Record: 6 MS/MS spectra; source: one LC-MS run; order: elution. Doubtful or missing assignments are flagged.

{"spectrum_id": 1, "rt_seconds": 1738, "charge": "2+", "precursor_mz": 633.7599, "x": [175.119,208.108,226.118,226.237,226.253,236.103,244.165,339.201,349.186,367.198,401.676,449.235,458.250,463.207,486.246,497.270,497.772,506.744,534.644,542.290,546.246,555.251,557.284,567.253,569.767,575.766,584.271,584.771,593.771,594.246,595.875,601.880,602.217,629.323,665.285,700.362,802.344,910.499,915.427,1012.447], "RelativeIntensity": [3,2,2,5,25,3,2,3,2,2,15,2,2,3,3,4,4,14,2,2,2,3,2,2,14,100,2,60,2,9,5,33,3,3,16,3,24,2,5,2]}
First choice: S(ph)SPIHAMQC(cam)R [50%] or SS(ph)PIHAMQC(cam)R [45%]
Fragment assignments (best match): 175.119 -> y(1), 367.198 -> b(4)-H3PO4, 401.676 -> y(6)^2+, 463.207 -> y(3), 506.744 -> y(8)^2+, 584.771 -> precursor-H3PO4^2+, 594.246 -> y(4), 665.285 -> y(5), 802.344 -> y(6), 915.427 -> y(7)

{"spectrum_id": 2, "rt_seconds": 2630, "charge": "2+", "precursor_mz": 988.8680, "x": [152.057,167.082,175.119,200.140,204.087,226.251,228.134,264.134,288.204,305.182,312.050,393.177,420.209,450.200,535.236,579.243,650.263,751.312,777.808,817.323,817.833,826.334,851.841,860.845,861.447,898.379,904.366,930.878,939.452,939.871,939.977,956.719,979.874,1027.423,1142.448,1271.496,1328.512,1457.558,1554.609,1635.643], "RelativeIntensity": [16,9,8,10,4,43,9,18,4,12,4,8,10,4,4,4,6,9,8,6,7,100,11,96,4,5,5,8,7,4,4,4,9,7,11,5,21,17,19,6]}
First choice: ASS(ph)PPEGEDEFTDDDGTK [95%]
Formula: C77H114N19O40P; Precursor error: +0.3 ppm; Share of listed intensity explained: 63%; Bond coverage: 13 of 17
Fragment assignments: 305.182 -> y(3), 420.209 -> y(4), 535.236 -> y(5), 650.263 -> y(6), 751.312 -> y(7), 777.808 -> y(14)^2+, 817.323 -> y(15)-H2O^2+, 826.334 -> y(15)^2+, 860.845 -> y(16)-H3PO4^2+, 898.379 -> y(8), 904.366 -> y(17)-H3PO4^2+, 939.871 -> precursor-H3PO4^2+, 1027.423 -> y(9), 1142.448 -> y(10), 1271.496 -> y(11), 1328.512 -> y(12), 1457.558 -> y(13), 1554.609 -> y(14)

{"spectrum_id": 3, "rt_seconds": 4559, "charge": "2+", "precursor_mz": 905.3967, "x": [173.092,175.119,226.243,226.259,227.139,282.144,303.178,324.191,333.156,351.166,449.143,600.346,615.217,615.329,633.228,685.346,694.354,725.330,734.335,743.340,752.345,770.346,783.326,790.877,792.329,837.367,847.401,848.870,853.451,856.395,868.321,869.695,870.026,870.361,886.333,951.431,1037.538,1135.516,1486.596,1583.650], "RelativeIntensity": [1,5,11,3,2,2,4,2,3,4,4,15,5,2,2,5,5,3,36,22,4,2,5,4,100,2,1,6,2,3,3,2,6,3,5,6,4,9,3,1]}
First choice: (ac)-ALPPSS(ph)PSPSS(ph)PSLQR [70%] or (ac)-ALPPS(ph)SPSPSS(ph)PSLQR [20%] or (ac)-ALPPSS(ph)PSPS(ph)SPSLQR [10%]
Fragment assignments (best match): 175.119 -> y(1), 227.139 -> b(2), 282.144 -> int. PPS, 303.178 -> y(2), 324.191 -> b(3), 449.143 -> int. PPSS(ph), 600.346 -> y(5), 633.228 -> int. PPSS(ph)PS, 743.340 -> y(14)-H3PO4^2+, 783.326 -> y(14)-H2O^2+, 792.329 -> y(14)^2+, 848.870 -> y(15)^2+, 853.451 -> y(8)-H3PO4, 951.431 -> y(8), 1037.538 -> y(10)-H3PO4, 1135.516 -> y(10), 1486.596 -> y(13), 1583.650 -> y(14)

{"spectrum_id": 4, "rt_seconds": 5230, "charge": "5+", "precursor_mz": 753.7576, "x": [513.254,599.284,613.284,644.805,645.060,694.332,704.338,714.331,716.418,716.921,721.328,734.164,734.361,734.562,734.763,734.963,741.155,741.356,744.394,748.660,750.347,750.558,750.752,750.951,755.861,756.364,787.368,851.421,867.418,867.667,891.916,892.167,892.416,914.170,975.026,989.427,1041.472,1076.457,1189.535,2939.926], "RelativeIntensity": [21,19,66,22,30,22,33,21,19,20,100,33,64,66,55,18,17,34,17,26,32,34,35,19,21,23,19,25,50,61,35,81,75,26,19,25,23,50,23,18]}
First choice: S(ph)IADM(ox)IQRPHSAGNRPIAQDIHAISSDTSSEHAR [50%] or SIADM(ox)IQRPHS(ph)AGNRPIAQDIHAISSDTSSEHAR [10%] or none of these [40%]
Fragment assignments (best match): 599.284 -> y(5), 734.164 -> precursor-H3PO4^5+, 734.361 -> precursor-H3PO4^5+ M+1, 734.562 -> precursor-H3PO4^5+ M+2, 734.763 -> precursor-H3PO4^5+ M+3, 750.347 -> precursor-NH3^5+, 755.861 -> y(14)^2+, 756.364 -> y(14)^2+ M+1, 787.368 -> y(7), 989.427 -> y(9), 1076.457 -> y(10), 1189.535 -> y(11)

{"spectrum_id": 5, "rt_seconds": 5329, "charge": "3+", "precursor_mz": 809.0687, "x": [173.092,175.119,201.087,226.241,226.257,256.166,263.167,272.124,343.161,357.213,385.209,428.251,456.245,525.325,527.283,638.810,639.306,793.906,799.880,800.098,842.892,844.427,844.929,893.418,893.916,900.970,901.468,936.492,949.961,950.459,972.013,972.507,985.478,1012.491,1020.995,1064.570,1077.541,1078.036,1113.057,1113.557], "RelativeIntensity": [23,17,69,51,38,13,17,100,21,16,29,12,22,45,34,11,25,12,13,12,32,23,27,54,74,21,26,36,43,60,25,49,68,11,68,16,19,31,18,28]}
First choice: AEALAALTSAFNSSPSSKS(ph)PPRR [30%] or AEALAALTSAFNSS(ph)PSSKSPPRR [25%] or AEALAALTSAFNSSPSS(ph)KSPPRR [10%] or AEALAALTS(ph)AFNSSPSSKSPPRR [10%] or none of these [25%]
Fragment assignments (best match): 173.092 -> a(2), 175.119 -> y(1), 201.087 -> b(2), 256.166 -> int. ALA, 263.167 -> y(4)^2+, 272.124 -> b(3), 357.213 -> a(4), 385.209 -> b(4), 428.251 -> a(5), 456.245 -> b(5), 525.325 -> y(4), 527.283 -> b(6), 793.906 -> y(15)-H3PO4^2+, 842.892 -> y(15)^2+, 844.427 -> y(16)-H3PO4^2+, 844.929 -> y(16)-H3PO4^2+ M+1, 893.418 -> y(16)^2+, 893.916 -> y(16)^2+ M+1, 900.970 -> y(17)-H3PO4^2+, 901.468 -> y(17)-H3PO4^2+ M+1, 936.492 -> y(18)-H3PO4^2+, 949.961 -> y(17)^2+, 950.459 -> y(17)^2+ M+1, 972.013 -> y(19)-H3PO4^2+, 972.507 -> y(19)-H3PO4^2+ M+1, 985.478 -> y(18)^2+, 1012.491 -> y(19)-NH3^2+, 1020.995 -> y(19)^2+, 1077.541 -> y(20)^2+, 1078.036 -> y(20)^2+ M+1, 1113.057 -> y(21)^2+, 1113.557 -> y(21)^2+ M+1

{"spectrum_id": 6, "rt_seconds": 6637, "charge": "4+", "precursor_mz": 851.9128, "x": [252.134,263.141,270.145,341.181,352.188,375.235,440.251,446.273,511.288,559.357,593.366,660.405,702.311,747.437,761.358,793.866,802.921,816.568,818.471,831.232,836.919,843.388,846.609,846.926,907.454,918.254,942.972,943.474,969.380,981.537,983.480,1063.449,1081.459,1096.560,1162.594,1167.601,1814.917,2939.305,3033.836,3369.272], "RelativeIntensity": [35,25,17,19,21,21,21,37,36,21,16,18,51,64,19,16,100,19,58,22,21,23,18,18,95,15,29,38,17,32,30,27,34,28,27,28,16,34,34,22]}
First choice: SVS(ph)PTSNSQLPATAVAPSTLTM(ox)ADYASTLASLR [45%] or SVSPTSNS(ph)QLPATAVAPSTLTM(ox)ADYASTLASLR [15%] or SVSPTS(ph)NSQLPATAVAPSTLTM(ox)ADYASTLASLR [10%] or S(ph)VSPTSNSQLPATAVAPSTLTM(ox)ADYASTLASLR [10%] or none of these [20%]
Source protein: SWR1-complex protein 4 (SWC4, Q8VZL6); Taxon: Arabidopsis thaliana
Fragment assignments (best match): 252.134 -> int. PAT-H2O, 270.145 -> int. PAT, 341.181 -> int. PATA, 375.235 -> y(3), 440.251 -> int. PATAV, 446.273 -> y(4), 511.288 -> int. PATAVA, 559.357 -> y(5), 660.405 -> y(6), 747.437 -> y(7), 818.471 -> y(8), 907.454 -> y(17)^2+, 942.972 -> y(18)^2+, 943.474 -> y(18)^2+ M+1, 981.537 -> y(9), 983.480 -> b(10)-H3PO4, 1063.449 -> b(10)-H2O, 1081.459 -> b(10), 1096.560 -> y(10), 1162.594 -> y(23)^2+, 1167.601 -> y(11)

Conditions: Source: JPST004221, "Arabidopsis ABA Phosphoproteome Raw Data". The sample material stems from Arabidopsis thaliana. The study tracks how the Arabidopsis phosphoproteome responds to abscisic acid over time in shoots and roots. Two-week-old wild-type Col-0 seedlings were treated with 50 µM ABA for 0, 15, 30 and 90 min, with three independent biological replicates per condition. Sample details: strain: Col-0; genotype: wild type; material: root; treatment: abscisic acid (ABA); dose: 50 µM; time: 0 min; extract: phosphopeptide enrichment (HAMMOC). The proteins underwent trypsin digestion. Acquisition details: instrument Q Exactive, fragmentation HCD.